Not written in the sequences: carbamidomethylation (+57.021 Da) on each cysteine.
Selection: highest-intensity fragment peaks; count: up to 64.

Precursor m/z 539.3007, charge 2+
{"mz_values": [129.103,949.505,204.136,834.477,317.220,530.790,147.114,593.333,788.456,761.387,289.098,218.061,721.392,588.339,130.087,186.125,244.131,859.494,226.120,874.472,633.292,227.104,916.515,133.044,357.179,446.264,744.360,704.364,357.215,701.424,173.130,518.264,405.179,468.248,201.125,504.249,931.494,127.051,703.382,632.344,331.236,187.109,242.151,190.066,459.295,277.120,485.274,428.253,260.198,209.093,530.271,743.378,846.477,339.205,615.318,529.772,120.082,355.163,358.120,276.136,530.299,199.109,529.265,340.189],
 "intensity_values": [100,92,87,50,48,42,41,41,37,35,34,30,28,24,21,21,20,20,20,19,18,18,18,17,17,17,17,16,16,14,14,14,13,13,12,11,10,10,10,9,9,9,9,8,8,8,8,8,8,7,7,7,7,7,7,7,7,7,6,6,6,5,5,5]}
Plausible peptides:
* KDIQFEIGK	99%
Modifications: none
Precursor mass error: +0.2 ppm
Backbone bonds with an ion: 8 of 8
Measured neutral mass: 1076.587 Da
Order not fixed by the main ion series: none
Labelled peaks: 120.08 = immonium F; 129.10 = y1-H2O; 130.09 = y1-NH3; 147.11 = y1; 186.13 = y2-H2O; 187.11 = y2-NH3; 204.14 = y2; 226.12 = b2-H2O; 227.10 = b2-NH3; 242.15 = internal IQ; 244.13 = b2; 276.14 = internal QF; 277.12 = internal FE; 317.22 = y3; 339.21 = b3-H2O; 340.19 = b3-NH3; 357.18 = internal DIQ; 357.22 = b3; 405.18 = internal QFE; 428.25 = y4-H2O; 446.26 = y4; 468.25 = b4-NH3; 485.27 = b4; 504.25 = internal DIQF; 518.26 = internal IQFE; 530.30 = parent-H2O²⁺; 530.79 = parent-NH3²⁺; 593.33 = y5; 615.32 = b5-NH3; 632.34 = b5; 703.38 = y6-H2O; 704.36 = y6-NH3; 721.39 = y6; 743.38 = b6-H2O; 744.36 = b6-NH3; 761.39 = b6; 834.48 = y7; 846.48 = a7; 874.47 = b7; 931.49 = b8; 949.51 = y8

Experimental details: Sample organism: Candidatus Kuenenia stuttgartensis. The sample: run type: fraction series; strain: CSTR1; material: cell extract; extract: size exclusion fraction F3 (0.5 mL); fraction: F3. The digest was prepared with trypsin. Fragmentation by HCD; spectra measured on Orbitrap Fusion.